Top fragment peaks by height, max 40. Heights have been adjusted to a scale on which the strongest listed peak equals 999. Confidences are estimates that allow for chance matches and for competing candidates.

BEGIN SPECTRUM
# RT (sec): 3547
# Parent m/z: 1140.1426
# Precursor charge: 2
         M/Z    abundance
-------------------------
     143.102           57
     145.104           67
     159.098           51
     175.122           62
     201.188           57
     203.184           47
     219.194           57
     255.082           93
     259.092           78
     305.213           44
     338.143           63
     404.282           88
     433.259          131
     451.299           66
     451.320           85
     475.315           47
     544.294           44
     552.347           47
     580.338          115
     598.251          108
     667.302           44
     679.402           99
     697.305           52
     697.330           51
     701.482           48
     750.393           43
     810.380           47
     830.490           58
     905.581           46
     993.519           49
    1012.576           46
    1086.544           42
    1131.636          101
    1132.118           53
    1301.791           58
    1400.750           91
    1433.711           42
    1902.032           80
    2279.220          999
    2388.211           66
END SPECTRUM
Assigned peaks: [(830.490, "y7"), (1400.750, "y12"), (580.338, "b2"), (679.402, "b3"), (544.294, "y4-NH3"), (1012.576, "y9-H2O"), (1902.032, "b15-NH3"), (552.347, "a2"), (1131.636, "parent-NH3^2+"), (305.213, "cleaved tag")]
First choice: [iTRAQ8plex]-QFVSLEQLAELGVLSWR, 0.90
Modified residues: an iTRAQ 8-plex tag on the N-terminus
Matched intensity: 21%
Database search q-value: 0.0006
Protein's organism: Arachis hypogaea
Precursor neutral mass: 2278.271 Da
Residues whose order the peaks leave open: Q1-F2, S4-L5, E6-E10, L11-R17

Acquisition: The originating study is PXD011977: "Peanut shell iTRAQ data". Sample from Arachis hypogaea. Recorded for this sample: run type: fraction series; material: shell; extract: high-pH reversed-phase peptide fraction; itraq channels: mixed treatment conditions. Cleaved with trypsin. The mass spectrometer was TripleTOF 5600.